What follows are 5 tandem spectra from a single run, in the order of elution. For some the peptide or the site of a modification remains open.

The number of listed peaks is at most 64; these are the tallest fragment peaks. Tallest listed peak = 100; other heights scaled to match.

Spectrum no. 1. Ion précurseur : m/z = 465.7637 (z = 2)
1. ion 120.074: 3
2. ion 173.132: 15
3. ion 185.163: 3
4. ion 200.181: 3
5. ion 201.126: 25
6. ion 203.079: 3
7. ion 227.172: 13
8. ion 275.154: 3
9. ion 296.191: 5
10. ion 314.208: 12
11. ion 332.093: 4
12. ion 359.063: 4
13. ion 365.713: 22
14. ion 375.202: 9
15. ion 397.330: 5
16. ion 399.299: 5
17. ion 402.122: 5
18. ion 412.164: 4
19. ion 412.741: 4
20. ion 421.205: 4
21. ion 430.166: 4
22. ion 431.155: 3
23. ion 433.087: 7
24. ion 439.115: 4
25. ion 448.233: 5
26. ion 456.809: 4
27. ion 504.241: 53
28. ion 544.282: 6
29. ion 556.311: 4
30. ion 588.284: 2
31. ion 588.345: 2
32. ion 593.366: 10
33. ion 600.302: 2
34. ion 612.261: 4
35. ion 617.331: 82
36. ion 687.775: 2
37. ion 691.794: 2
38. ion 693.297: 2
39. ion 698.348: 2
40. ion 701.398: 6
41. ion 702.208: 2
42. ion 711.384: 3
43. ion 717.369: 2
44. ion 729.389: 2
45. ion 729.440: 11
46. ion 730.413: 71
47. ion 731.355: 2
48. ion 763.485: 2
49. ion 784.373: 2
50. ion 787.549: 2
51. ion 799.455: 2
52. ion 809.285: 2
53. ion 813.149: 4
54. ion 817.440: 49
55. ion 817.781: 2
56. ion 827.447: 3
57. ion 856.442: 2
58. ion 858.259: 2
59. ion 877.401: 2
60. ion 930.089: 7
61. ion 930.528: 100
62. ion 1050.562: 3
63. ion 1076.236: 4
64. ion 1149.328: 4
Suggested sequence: LSIIEEAR (0.75)
Annotation:
1. ion 120.074: 3 unknown
2. ion 173.132: 15 a2
3. ion 185.163: 3 unknown
4. ion 200.181: 3 unknown
5. ion 201.126: 25 b2
6. ion 203.079: 3 unknown
7. ion 227.172: 13 unknown
8. ion 275.154: 3 unknown
9. ion 296.191: 5 b3-H2O
10. ion 314.208: 12 b3
11. ion 332.093: 4 unknown
12. ion 359.063: 4 unknown
13. ion 365.713: 22 y6²⁺
14. ion 375.202: 9 y3
15. ion 397.330: 5 unknown
16. ion 399.299: 5 unknown
17. ion 402.122: 5 unknown
18. ion 412.164: 4 unknown
19. ion 412.741: 4 unknown
20. ion 421.205: 4 unknown
21. ion 430.166: 4 unknown
22. ion 431.155: 3 unknown
23. ion 433.087: 7 unknown
24. ion 439.115: 4 unknown
25. ion 448.233: 5 unknown
26. ion 456.809: 4 unknown
27. ion 504.241: 53 y4
28. ion 544.282: 6 unknown
29. ion 556.311: 4 unknown
30. ion 588.284: 2 unknown
31. ion 588.345: 2 unknown
32. ion 593.366: 10 unknown
33. ion 600.302: 2 y5-NH3
34. ion 612.261: 4 unknown
35. ion 617.331: 82 y5
36. ion 687.775: 2 unknown
37. ion 691.794: 2 unknown
38. ion 693.297: 2 unknown
39. ion 698.348: 2 unknown
40. ion 701.398: 6 unknown
41. ion 702.208: 2 unknown
42. ion 711.384: 3 unknown
43. ion 717.369: 2 unknown
44. ion 729.389: 2 unknown
45. ion 729.440: 11 unknown
46. ion 730.413: 71 y6
47. ion 731.355: 2 unknown
48. ion 763.485: 2 unknown
49. ion 784.373: 2 unknown
50. ion 787.549: 2 unknown
51. ion 799.455: 2 unknown
52. ion 809.285: 2 unknown
53. ion 813.149: 4 unknown
54. ion 817.440: 49 y7
55. ion 817.781: 2 unknown
56. ion 827.447: 3 unknown
57. ion 856.442: 2 unknown
58. ion 858.259: 2 unknown
59. ion 877.401: 2 unknown
60. ion 930.089: 7 unknown
61. ion 930.528: 100 parent
62. ion 1050.562: 3 unknown
63. ion 1076.236: 4 unknown
64. ion 1149.328: 4 unknown

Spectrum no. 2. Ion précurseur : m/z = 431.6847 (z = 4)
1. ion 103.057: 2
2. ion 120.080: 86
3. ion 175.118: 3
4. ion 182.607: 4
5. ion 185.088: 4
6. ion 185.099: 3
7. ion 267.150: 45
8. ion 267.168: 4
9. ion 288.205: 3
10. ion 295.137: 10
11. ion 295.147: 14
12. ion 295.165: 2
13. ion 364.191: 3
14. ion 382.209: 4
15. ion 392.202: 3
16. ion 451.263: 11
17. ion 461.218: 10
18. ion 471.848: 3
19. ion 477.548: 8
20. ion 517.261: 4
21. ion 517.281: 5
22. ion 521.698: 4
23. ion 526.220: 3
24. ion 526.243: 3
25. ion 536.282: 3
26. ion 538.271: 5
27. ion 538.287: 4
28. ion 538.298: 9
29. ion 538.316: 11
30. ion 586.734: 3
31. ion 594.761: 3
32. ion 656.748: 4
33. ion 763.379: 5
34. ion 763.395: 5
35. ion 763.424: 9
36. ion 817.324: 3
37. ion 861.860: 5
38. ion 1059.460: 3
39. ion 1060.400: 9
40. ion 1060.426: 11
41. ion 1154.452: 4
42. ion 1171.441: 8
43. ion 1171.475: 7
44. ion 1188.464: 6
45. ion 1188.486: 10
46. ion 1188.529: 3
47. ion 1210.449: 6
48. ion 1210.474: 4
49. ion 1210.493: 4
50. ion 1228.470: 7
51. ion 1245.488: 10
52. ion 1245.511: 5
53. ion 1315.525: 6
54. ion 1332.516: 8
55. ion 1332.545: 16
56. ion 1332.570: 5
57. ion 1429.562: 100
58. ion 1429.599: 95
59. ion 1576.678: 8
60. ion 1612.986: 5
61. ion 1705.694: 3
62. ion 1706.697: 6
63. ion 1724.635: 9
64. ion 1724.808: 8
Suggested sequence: unidentified

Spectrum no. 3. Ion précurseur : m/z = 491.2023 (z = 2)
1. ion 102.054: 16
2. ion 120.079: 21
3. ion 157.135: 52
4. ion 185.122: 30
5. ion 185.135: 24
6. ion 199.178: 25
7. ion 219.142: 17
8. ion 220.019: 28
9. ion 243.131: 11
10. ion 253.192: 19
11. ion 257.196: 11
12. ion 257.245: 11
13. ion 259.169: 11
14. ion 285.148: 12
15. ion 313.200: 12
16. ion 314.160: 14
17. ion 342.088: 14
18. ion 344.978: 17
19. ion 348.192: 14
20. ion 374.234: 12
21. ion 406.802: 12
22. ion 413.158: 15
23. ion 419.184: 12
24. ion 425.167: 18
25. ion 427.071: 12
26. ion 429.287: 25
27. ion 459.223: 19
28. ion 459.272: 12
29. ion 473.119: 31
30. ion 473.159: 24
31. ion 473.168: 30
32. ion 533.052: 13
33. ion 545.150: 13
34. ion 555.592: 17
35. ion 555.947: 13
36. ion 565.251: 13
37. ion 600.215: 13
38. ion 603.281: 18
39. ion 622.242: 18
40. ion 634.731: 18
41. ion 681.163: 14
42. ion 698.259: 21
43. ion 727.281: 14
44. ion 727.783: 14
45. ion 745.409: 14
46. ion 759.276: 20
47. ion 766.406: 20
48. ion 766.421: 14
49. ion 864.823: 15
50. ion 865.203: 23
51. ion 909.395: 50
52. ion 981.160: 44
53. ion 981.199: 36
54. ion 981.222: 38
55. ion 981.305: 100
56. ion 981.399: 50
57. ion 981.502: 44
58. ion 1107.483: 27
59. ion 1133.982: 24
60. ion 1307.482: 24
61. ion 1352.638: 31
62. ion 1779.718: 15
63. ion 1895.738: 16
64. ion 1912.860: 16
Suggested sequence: unknown

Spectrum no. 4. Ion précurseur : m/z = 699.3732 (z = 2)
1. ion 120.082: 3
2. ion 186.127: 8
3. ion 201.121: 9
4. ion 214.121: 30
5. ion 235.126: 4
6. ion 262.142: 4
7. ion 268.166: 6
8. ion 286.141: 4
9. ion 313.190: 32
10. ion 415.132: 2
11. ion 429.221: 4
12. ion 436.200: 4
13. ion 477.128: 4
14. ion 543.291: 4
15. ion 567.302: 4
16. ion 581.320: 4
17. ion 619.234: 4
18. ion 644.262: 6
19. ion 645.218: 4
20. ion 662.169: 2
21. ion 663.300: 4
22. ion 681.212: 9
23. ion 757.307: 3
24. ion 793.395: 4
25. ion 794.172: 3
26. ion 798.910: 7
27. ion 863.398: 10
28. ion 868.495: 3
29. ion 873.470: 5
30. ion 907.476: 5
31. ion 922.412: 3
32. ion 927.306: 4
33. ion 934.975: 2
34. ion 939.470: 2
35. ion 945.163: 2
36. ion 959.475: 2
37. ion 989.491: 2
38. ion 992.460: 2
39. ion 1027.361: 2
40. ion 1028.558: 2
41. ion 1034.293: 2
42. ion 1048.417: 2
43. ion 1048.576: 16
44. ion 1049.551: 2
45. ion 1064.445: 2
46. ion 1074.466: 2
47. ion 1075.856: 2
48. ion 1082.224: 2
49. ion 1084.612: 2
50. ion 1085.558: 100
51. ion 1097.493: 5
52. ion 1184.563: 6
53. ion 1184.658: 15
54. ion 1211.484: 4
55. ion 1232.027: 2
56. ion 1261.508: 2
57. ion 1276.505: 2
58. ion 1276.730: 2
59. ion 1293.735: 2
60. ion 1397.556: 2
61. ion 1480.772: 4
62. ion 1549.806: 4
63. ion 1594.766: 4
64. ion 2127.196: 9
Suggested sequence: NVVPDVWNVLDK (0.25)
Annotation:
1. ion 120.082: 3 unknown
2. ion 186.127: 8 a2
3. ion 201.121: 9 unknown
4. ion 214.121: 30 b2
5. ion 235.126: 4 unknown
6. ion 262.142: 4 y2
7. ion 268.166: 6 unknown
8. ion 286.141: 4 unknown
9. ion 313.190: 32 b3
10. ion 415.132: 2 unknown
11. ion 429.221: 4 unknown
12. ion 436.200: 4 unknown
13. ion 477.128: 4 unknown
14. ion 543.291: 4 y9²⁺
15. ion 567.302: 4 unknown
16. ion 581.320: 4 unknown
17. ion 619.234: 4 unknown
18. ion 644.262: 6 unknown
19. ion 645.218: 4 unknown
20. ion 662.169: 2 unknown
21. ion 663.300: 4 unknown
22. ion 681.212: 9 unknown
23. ion 757.307: 3 unknown
24. ion 793.395: 4 b7-NH3
25. ion 794.172: 3 unknown
26. ion 798.910: 7 unknown
27. ion 863.398: 10 unknown
28. ion 868.495: 3 unknown
29. ion 873.470: 5 unknown
30. ion 907.476: 5 unknown
31. ion 922.412: 3 unknown
32. ion 927.306: 4 unknown
33. ion 934.975: 2 unknown
34. ion 939.470: 2 unknown
35. ion 945.163: 2 unknown
36. ion 959.475: 2 unknown
37. ion 989.491: 2 unknown
38. ion 992.460: 2 unknown
39. ion 1027.361: 2 unknown
40. ion 1028.558: 2 unknown
41. ion 1034.293: 2 unknown
42. ion 1048.417: 2 unknown
43. ion 1048.576: 16 unknown
44. ion 1049.551: 2 unknown
45. ion 1064.445: 2 unknown
46. ion 1074.466: 2 unknown
47. ion 1075.856: 2 unknown
48. ion 1082.224: 2 unknown
49. ion 1084.612: 2 unknown
50. ion 1085.558: 100 y9
51. ion 1097.493: 5 unknown
52. ion 1184.563: 6 unknown
53. ion 1184.658: 15 y10
54. ion 1211.484: 4 unknown
55. ion 1232.027: 2 unknown
56. ion 1261.508: 2 unknown
57. ion 1276.505: 2 unknown
58. ion 1276.730: 2 unknown
59. ion 1293.735: 2 unknown
60. ion 1397.556: 2 unknown
61. ion 1480.772: 4 unknown
62. ion 1549.806: 4 unknown
63. ion 1594.766: 4 unknown
64. ion 2127.196: 9 unknown

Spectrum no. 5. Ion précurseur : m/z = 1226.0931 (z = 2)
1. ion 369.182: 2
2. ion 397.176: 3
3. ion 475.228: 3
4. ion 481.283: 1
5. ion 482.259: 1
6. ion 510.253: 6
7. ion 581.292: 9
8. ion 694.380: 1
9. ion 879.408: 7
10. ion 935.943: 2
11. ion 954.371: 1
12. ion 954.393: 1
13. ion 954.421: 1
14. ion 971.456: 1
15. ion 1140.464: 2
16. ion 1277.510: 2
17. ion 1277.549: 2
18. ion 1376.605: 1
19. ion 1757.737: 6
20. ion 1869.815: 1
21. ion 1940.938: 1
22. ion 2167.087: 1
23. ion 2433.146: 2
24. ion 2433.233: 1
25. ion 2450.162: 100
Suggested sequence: [Gln->pyro-Glu]-QGDIIALPQGVVHWSYNDGNER (0.90)
Modified residues: cyclisation to pyroglutamate on the N-terminus
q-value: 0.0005
Order taken from the database: Q1-I4, P8-V11, S15-D18, G19-R22
Annotation:
1. ion 369.182: 2 unknown
2. ion 397.176: 3 b4
3. ion 475.228: 3 y4
4. ion 481.283: 1 unknown
5. ion 482.259: 1 a5
6. ion 510.253: 6 b5
7. ion 581.292: 9 b6
8. ion 694.380: 1 b7
9. ion 879.408: 7 y15²⁺
10. ion 935.943: 2 y16²⁺
11. ion 954.371: 1 unknown
12. ion 954.393: 1 y8
13. ion 954.421: 1 unknown
14. ion 971.456: 1 y17²⁺
15. ion 1140.464: 2 y9
16. ion 1277.510: 2 y10
17. ion 1277.549: 2 unknown
18. ion 1376.605: 1 y11
19. ion 1757.737: 6 unknown
20. ion 1869.815: 1 unknown
21. ion 1940.938: 1 unknown
22. ion 2167.087: 1 unknown
23. ion 2433.146: 2 unknown
24. ion 2433.233: 1 unknown
25. ion 2450.162: 100 unknown

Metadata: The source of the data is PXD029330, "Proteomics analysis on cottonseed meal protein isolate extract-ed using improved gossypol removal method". The specimen is from Gossypium hirsutum. Experimental condition: material: cottonseed meal protein isolate; treatment: gossypol removal (phosphoric acid in ethanol). The protein sample was treated with trypsin for digestion. Acquisition was done on TripleTOF 6600.